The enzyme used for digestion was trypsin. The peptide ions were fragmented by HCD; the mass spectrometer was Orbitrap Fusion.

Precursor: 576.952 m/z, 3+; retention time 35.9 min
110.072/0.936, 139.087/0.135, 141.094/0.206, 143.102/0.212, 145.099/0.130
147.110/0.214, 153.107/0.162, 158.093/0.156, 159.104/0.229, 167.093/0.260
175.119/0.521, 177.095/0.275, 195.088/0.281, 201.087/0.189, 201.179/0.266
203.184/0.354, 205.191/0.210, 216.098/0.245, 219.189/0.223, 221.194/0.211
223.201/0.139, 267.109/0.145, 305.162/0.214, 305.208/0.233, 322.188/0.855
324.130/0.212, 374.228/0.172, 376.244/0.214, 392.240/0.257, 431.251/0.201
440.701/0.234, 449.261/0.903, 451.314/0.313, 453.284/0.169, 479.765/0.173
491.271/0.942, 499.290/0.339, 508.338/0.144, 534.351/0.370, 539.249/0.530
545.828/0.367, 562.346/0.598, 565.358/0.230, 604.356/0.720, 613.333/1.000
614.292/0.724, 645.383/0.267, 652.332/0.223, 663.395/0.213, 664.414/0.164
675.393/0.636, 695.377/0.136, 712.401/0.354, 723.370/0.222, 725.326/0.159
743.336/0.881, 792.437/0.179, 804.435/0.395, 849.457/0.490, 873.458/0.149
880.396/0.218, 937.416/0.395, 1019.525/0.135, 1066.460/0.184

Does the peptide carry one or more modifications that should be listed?
Yes (an iTRAQ 8-plex tag on the N-terminus).

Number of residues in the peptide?
Peptide length = 12 residues.

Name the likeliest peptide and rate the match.
[+304.2054]-SGLTEGHEYEFR (99%)

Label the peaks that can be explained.
110.072 imm H | 158.093 y1-NH3 | 167.093 int(GH-CO) | 175.119 y1 | 195.088 int(GH) | 267.109 int(HE) | 305.162 y2-NH3 | 322.188 y2 | 324.130 int(EGH) | 392.240 b1 | 431.251 b2-H2O | 440.701 y6(2+) | 449.261 b2 | 534.351 a3 | 562.346 b3 | 614.292 y4 | 645.383 b4-H2O | 663.395 b4 | 725.326 y5-H2O | 743.336 y5 | 792.437 b5 | 849.457 b6 | 880.396 y6 | 937.416 y7 | 1066.460 y8

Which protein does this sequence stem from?
Titin (A0A480SN35), residues 16492 to 16503 (other genes whose proteins hold it: 19).